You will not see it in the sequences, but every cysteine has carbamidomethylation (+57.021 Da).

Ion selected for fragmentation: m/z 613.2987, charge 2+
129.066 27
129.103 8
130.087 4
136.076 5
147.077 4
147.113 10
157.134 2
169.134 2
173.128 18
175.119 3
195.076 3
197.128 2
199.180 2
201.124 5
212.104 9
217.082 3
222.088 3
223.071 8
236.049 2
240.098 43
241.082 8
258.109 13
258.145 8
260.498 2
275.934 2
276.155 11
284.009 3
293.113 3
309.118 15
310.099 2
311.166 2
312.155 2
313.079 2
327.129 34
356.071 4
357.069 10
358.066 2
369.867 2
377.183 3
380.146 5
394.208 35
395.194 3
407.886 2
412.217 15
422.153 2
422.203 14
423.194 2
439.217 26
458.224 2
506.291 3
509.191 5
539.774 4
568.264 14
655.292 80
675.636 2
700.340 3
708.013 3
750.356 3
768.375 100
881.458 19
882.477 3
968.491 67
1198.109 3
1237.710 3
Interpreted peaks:
m/z 129.103: y1-18
m/z 130.087: y1-17
m/z 136.076: imm Y
m/z 147.113: y1
m/z 173.128: SI-28 internal
m/z 201.124: SI internal
m/z 217.082: SE internal
m/z 240.098: b2-18
m/z 241.082: b2-17
m/z 258.109: b2
m/z 258.145: y2-18
m/z 276.155: y2
m/z 293.113: EY internal
m/z 327.129: b3-18
m/z 380.146: SEY internal
m/z 422.153: EYE internal
m/z 439.217: y3
m/z 458.224: b4
m/z 509.191: SEYE internal
m/z 539.774: y9-18^2
m/z 568.264: y4
m/z 655.292: y5
m/z 750.356: y6-18
m/z 768.375: y6
m/z 881.458: y7
m/z 968.491: y8
Match: EQSIISEYEK
Confidence in the match: firm
Modified residues: none
Theoretical neutral mass: 1224.5874 Da
Explained intensity: 70%
Cleavages seen: 8 of 9
Species: Homo sapiens
Residues the ladder does not order: E1-Q2

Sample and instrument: organism=Homo sapiens. Precursor fragmentation: HCD.